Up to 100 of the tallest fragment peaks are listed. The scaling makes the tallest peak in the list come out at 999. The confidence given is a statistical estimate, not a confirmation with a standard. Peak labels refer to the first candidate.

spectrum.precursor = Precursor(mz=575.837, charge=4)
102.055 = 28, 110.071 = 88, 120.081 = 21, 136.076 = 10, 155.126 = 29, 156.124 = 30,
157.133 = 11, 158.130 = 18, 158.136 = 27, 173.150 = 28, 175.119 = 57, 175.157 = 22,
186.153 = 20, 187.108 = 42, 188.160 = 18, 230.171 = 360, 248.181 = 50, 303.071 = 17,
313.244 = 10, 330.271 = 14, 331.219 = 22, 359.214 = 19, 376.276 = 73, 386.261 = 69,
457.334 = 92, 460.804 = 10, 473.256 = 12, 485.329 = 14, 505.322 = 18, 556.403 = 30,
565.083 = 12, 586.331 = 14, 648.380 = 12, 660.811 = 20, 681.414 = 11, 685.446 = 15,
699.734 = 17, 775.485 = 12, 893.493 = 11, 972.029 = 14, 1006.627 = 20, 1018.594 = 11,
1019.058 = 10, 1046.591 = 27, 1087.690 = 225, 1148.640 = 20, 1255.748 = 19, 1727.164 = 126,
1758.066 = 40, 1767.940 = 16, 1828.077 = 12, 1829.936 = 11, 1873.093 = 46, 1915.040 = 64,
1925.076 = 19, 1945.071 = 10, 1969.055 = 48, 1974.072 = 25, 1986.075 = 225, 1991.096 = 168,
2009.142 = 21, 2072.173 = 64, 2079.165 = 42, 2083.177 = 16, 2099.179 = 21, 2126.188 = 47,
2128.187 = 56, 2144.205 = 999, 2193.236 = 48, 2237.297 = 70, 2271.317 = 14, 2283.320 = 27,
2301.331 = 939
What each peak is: Imm-E at 102.055, Imm-F at 120.081, intact tag at 230.171, a1 at 331.219, b1 at 359.214, y1 at 376.276, b2 at 473.256, y2 at 505.322, y5 at 1006.627, a5 at 1018.594, b5 at 1046.591, y10 at 1828.077, b11 at 1925.076
Likeliest peptide: (tmt)-ENSK(tmt)ETFSGK(tmt)EK(tmt) (high, 90%)
Calculated mass: 2299.3195 Da; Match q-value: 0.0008; Protein's organism: Homo sapiens; Observed mass: 2299.319 Da

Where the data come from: In terms of species, the sample is from Homo sapiens. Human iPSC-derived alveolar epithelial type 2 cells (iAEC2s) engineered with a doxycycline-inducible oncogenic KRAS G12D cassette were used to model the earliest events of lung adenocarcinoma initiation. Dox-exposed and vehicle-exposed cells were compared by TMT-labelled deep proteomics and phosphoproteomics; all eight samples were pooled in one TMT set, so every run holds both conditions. Sample details: strain: iPSC line with NKX2-1 GFP and SFTPC tdTomato reporters; material: iPSC-derived alveolar epithelial type 2 cells; genotype: doxycycline-inducible KRAS G12D in AAVS1; extract: whole proteome; tmt mix: doxycycline vs vehicle. The protein sample was treated with trypsin for digestion. Instrument = Q Exactive HF-X. The peak lists were processed by MaxQuant, which moves fragments of known charge to their 1+ m/z.